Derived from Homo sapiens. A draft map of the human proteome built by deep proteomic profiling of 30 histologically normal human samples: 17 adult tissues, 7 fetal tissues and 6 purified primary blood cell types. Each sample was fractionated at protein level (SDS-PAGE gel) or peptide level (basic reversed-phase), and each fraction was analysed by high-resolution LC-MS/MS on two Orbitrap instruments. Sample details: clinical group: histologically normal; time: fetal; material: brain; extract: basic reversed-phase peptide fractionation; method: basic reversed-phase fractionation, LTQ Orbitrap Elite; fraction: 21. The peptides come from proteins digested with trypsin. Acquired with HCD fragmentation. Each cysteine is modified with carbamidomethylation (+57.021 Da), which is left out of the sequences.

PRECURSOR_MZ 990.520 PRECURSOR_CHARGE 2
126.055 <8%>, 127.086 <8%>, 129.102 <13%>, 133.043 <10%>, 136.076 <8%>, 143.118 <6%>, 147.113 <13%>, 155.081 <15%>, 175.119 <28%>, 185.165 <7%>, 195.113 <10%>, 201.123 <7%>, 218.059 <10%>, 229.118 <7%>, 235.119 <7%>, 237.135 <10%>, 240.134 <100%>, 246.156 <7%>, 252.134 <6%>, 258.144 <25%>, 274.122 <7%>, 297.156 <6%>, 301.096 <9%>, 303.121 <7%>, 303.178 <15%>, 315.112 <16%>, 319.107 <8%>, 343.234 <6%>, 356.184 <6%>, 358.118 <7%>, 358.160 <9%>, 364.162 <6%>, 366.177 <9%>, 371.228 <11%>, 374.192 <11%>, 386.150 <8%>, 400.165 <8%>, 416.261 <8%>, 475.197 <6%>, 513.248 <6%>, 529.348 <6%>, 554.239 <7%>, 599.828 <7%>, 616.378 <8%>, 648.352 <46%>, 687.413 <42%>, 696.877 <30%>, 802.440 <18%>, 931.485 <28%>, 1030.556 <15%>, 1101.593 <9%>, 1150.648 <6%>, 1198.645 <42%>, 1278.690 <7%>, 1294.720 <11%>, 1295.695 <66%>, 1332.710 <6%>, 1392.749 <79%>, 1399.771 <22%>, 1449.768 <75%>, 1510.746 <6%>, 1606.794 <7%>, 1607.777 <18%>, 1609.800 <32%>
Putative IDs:
1) GTVLCGPPPAVEN[Deamidated]ASLIGAR - 0.99
Bond coverage: 17 of 19
From protein: Neurocan core protein (NCAN, O14594)
Observed mass: 1979.025 Da
Order not fixed by the main ion series: G1-V3
Peak assignments: y1+ +R (175.119) | y2+ +A (246.156) | y3+ +G (303.178) | y4+ +I (416.261) | y5+ +L (529.348) | y6+ +S (616.378) | y7+ +A (687.413) | y8+ +N[Deamidated] (802.440) | y9+ +E (931.485) | y10+ +V (1030.556) | y11+ +A (1101.593) | y12+ +P (1198.645) | y12++ (599.828) | y13+ +P (1295.695) | y13++ (648.352) | y14+ +P (1392.749) | y14++ (696.877) | y15+ +G (1449.768) | y16+ +C (1609.800) | b3+ +GTV (258.144) | b4+ +L (371.228) | b3-H2O+ (240.134) | b5-H2O+ (513.248) | a4+ (343.234) | internal GP-CO (127.086) | internal GP (155.081) | internal PP (195.113) | internal TV (201.123) | internal CG (218.059) | internal VE (229.118) | internal GPP (252.134) | internal LC (274.122) | internal CGP (315.112) | imm. C(cam) (133.043)